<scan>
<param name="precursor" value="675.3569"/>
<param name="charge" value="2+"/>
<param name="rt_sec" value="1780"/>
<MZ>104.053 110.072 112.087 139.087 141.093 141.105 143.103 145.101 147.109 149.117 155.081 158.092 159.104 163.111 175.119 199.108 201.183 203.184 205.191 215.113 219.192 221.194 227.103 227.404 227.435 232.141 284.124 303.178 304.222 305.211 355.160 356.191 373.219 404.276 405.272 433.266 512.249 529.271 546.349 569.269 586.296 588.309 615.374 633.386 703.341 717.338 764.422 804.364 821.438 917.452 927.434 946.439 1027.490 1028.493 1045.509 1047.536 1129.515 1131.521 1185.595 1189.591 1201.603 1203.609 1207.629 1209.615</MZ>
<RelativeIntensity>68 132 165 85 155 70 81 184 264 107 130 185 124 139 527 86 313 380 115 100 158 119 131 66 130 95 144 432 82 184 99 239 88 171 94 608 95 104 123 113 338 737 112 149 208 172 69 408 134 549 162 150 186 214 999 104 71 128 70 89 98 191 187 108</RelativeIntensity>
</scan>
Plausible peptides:
1) [iTRAQ8plex]-QLSMGPEAGR: 99%
Modified residues: an iTRAQ 8-plex tag on the N-terminus; Elemental formula: C49[13C]7H96N17[15N]O18S; Monoisotopic mass: 1348.7076 Da; Cleavages seen: 8 of 9; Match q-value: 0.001; Taxon: Capra hircus
Matched peaks: 104.053 (Imm-M), 112.087 (Imm-R-NH3), 158.092 (y1-NH3), 175.119 (y1), 215.113 (y2-NH3), 232.141 (y2), 284.124 (internal GPE), 303.178 (y3), 305.211 (intact tag), 355.160 (internal GPEA), 405.272 (a1), 433.266 (b1), 512.249 (y5-NH3), 529.271 (y5), 546.349 (b2), 569.269 (y6-NH3), 586.296 (y6), 615.374 (b3-H2O), 633.386 (b3), 717.338 (y7), 764.422 (b4), 804.364 (y8), 821.438 (b5), 917.452 (y9), 1047.536 (b7)

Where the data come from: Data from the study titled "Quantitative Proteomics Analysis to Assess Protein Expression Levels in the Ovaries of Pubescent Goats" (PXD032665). Sample from Capra hircus. Sample conditions: strain: Anhui white goat; material: ovary; itraq mix: prepubertal and pubertal ovaries. The proteins underwent trypsin digestion. Mass spectrometer used: Q Exactive HF.